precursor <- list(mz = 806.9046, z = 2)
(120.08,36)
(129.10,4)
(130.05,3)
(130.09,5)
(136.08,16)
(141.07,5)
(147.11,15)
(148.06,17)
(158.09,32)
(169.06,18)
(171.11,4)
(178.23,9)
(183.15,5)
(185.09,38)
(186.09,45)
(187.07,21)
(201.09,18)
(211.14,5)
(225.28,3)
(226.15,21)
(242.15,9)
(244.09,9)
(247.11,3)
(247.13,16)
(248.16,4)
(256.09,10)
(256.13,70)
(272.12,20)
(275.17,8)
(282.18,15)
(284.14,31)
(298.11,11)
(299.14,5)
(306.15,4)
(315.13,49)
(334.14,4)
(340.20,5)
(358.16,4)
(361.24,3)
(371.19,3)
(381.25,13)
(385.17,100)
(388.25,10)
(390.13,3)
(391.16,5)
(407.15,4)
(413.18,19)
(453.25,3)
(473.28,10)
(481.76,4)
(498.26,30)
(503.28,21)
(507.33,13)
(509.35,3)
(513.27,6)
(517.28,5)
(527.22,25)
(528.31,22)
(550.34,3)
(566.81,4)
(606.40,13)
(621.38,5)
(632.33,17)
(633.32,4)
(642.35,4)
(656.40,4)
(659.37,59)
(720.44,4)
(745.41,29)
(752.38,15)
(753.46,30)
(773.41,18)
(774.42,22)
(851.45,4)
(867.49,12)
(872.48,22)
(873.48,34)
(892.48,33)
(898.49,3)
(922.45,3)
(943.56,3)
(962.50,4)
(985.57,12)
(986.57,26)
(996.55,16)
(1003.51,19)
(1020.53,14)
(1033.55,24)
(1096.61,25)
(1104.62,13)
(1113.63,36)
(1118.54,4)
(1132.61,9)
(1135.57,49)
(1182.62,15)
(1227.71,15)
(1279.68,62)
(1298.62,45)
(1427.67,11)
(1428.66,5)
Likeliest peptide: EGFPWENPKPLAVE
Match probability: 0.99
Runners-up: -
Chemical formula: C76H109N17O22
Calculated monoisotopic mass: 1611.7933 Da
Precursor mass error: +0.8 ppm
Cleavages seen: 10 of 13
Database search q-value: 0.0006
Species: Trichoplusia ni
Precursor neutral mass: 1611.795 Da
Order not fixed by the main ion series: E1-G2, P10-A12
Assignments: immonium F at 120.08; y(1)-H2O at 130.05; y(1) at 148.06; b(2)-H2O at 169.06; b(2) at 187.07; y(2) at 247.13; a(3) at 306.15; b(3) at 334.14; b(4)-H2O at 413.18; y(5) at 528.31; y(6) at 656.40; y(7) at 753.46; y(8) at 867.49; y(9) at 996.55; y(10) at 1182.62; y(11) at 1279.68

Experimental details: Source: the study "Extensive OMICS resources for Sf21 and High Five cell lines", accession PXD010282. Organisms in this study: Spodoptera frugiperda and Trichoplusia ni. The digesting enzyme was trypsin. The peak lists were processed by MaxQuant, which moves fragments of known charge to their 1+ m/z.